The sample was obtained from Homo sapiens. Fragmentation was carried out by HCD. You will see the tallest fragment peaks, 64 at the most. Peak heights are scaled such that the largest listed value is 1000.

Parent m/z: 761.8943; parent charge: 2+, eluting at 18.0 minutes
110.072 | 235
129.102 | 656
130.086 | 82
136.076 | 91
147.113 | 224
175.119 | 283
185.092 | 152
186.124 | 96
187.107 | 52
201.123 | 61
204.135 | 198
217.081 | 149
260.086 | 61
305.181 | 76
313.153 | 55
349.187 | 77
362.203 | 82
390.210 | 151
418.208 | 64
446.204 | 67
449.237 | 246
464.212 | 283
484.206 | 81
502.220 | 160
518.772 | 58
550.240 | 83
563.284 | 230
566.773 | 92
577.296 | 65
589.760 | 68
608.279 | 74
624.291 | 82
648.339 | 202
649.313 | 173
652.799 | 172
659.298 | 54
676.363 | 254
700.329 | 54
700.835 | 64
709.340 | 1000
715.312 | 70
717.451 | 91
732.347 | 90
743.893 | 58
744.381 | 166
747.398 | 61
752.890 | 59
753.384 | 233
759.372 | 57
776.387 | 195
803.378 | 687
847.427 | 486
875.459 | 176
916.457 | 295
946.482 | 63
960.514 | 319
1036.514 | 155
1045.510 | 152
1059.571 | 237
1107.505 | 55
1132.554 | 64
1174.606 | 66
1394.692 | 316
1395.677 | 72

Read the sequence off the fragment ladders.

At charge 2+, a precursor m/z of 761.8943 gives a neutral mass of 1521.774 Da.

y ions, from the C-terminus, starting at water plus a proton (19.018):
y1 147.113: +128.095 = K
y2 204.135: +57.022 = G
y3 305.181: +101.046 = T
y4 362.203: +57.022 = G
y5 449.237: +87.034 = S
y6 577.296: +128.059 = Q
y7 648.339: +71.043 = A
y8 776.387: +128.048 = Q
y9 847.427: +71.040 = A
y10 960.514: +113.087 = L/I
y11 1059.571: +99.057 = V
y12 1174.606: +115.035 = D
y14 1394.692: +220.086 = a gap, perhaps G + Y
From the final y ion to the whole peptide (MH+): 128.09 = K

b-ion series, N-terminus onward, starting at 1.007 (a proton):
b2 186.124: +185.117 = a gap, perhaps G + K
b3 349.187: +163.063 = Y
b4 464.212: +115.025 = D
b5 563.284: +99.072 = V
b6 676.363: +113.079 = L/I
b7 747.398: +71.035 = A
b8 875.459: +128.061 = Q
b9 946.482: +71.023 = A

The complement of y 1394.692 lies 57.03 from b 186.124: G

Matched peptide: KGYDVIAQAQSGTGK. Calculated mass: 1521.779 Da. Telling L from I takes more than these masses.

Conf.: high, 99%
Matched peaks:
147.113: y1
204.135: y2
305.181: y3
362.203: y4
449.237: y5
577.296: y6
648.339: y7
776.387: y8
847.427: y9
960.514: y10
1059.571: y11
1174.606: y12
1394.692: y14
186.124: b2
349.187: b3
464.212: b4
563.284: b5
676.363: b6
747.398: b7
875.459: b8
946.482: b9
129.102: y1-H2O
130.086: y1-NH3
187.107: y2-NH3
759.372: y8-NH3
446.204: b4-H2O
752.890: parent-H2O++
753.384: parent-NH3++
136.076: Y immonium